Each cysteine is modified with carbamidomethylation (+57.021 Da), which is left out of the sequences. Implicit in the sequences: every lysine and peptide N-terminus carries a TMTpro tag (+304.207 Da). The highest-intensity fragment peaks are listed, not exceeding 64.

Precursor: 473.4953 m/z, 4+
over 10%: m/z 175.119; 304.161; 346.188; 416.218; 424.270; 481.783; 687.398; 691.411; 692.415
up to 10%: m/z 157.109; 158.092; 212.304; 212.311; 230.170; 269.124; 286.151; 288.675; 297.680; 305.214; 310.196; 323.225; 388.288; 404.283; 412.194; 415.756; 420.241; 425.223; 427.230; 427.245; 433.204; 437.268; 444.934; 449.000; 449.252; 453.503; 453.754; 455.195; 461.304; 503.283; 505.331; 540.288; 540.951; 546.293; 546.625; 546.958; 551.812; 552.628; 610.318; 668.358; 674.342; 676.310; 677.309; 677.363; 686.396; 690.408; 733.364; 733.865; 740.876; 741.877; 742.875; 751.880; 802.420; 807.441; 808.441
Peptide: DRDAS[Phospho]PKEER 0.99
Molecular formula: C63[13C]14H130N19[15N]4O29P | Calculated mass: 1889.9494 Da | Mass error: +1.4 ppm | Source protein: Probable ATP-dependent RNA helicase DDX23 (Ddx23, D3Z0M9) | Residues: 10-19 | Measured neutral mass: 1889.952 Da
Interpreted peaks: y1-H2O 157.109, y1-NH3 158.092, y1 175.119, y2-H2O 286.151, b2^2 288.675, y2 304.161, intact tag 305.214, b3^2 346.188, b5-H3PO4^2 416.218, b1 420.241, y3 433.204, parent-H3PO4^4 449.000, parent-H3PO4^4 13C 449.252, y5^2 481.783, y7-H3PO4^2 551.812, b3-NH3 674.342

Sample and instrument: Organism(s): Mus musculus. Conditions of this sample: run type: fraction series; material: leukemia cells from xenograft; health: CRLF2-rearranged Ph-like B-cell acute lymphoblastic leukemia; treatment: ruxolitinib in vivo; extract: TiO2 phosphopeptide enrichment; mixed channels: ruxolitinib 0, 3, 7, 28, 56 days in two xenograft models; fraction: 19. The digesting enzyme was trypsin. Tandem mass spectra were obtained on Q Exactive HF by means of HCD fragmentation.